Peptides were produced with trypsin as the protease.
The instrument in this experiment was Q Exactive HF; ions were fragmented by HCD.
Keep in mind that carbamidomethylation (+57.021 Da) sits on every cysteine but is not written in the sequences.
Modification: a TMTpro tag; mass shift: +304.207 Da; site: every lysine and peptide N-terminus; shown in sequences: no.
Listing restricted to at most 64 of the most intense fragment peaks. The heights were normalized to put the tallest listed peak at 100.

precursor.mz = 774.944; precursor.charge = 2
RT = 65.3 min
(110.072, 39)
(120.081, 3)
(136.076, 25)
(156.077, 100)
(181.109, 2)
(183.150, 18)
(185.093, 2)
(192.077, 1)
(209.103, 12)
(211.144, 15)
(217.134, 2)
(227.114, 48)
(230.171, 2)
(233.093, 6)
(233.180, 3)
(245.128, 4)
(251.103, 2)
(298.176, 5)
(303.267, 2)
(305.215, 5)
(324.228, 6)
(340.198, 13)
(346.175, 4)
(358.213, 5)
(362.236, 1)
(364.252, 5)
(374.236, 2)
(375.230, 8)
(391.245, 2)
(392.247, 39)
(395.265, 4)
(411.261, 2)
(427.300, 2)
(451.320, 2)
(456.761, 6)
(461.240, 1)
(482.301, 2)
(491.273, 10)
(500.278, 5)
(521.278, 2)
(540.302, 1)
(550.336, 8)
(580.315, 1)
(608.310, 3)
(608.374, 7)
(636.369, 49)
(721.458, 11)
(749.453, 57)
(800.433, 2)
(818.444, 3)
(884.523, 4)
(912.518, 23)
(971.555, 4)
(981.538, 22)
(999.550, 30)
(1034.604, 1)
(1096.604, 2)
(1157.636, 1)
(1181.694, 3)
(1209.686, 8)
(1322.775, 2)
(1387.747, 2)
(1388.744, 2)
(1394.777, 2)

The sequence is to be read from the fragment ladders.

Precursor: m/z 774.944; charge: 2+; neutral mass: 1547.873 Da.

y ions in order from the C-terminus, measured from water plus a proton (19.018):
y1 156.077: +137.059 = H
y2 227.114: +71.037 = A
y3 340.198: +113.084 = L/I
y5 550.336: +210.138 = a gap, perhaps L/I + P
y7 800.433: +250.097 = a gap, perhaps S + Y
y 1157.636: +357.203 = a stretch that the mass alone does not identify
From the last y ion to the intact peptide (MH+): 391.24 = S with the terminal +304.21

b ladder from the N-terminus, baseline proton = 1.007:
b1 392.247: +391.240 = S with the terminal +304.21
b3 636.369: +244.122 = a gap, perhaps F + P, or L/I + M
b4 749.453: +113.084 = L/I
b5 912.518: +163.065 = Y
b6 999.550: +87.032 = S
b7 1096.604: +97.054 = P
b8 1209.686: +113.082 = L/I
b9 1322.775: +113.089 = L/I
MH+ - H2O - last b ion: 208.10 = a gap, perhaps A + H

Combined: S{244.122}LYSPLLAH. These steps give only the mass of each gap. Mass does not tell L from I, so L stands for either.

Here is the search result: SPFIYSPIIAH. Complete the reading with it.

PF weighs 244.121, for the gap of 244.122.
The whole peptide comes to 1547.867 Da, against 1547.873 measured.

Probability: 99%
Marked peaks:
156.077,y1
749.453,b4
636.369,b3
227.114,y2
110.072,imm(H)
392.247,b1
999.550,b6
136.076,imm(Y)
912.518,b5
981.538,b6-H2O
183.150,internal-PI-CO
211.144,internal-PI
340.198,y3
209.103,y2-H2O
721.458,a4
1209.686,b8
550.336,y5
608.374,a3
324.228,internal-PII
233.093,internal-YS-H2O
364.252,a1
358.213,internal-PFI
298.176,internal-SPI
305.215,whole tag
245.128,internal-PF
395.265,internal-PIIA
971.555,a6
884.523,a5
608.310,internal-PFIYS
1181.694,a8
120.081,imm(F)
185.093,internal-SP
251.103,internal-YS
1322.775,b9
217.134,internal-PF-CO
800.433,y7
411.261,internal-SPII
521.278,internal-PFIY
1096.604,b7
1157.636,y10
461.240,internal-IYSP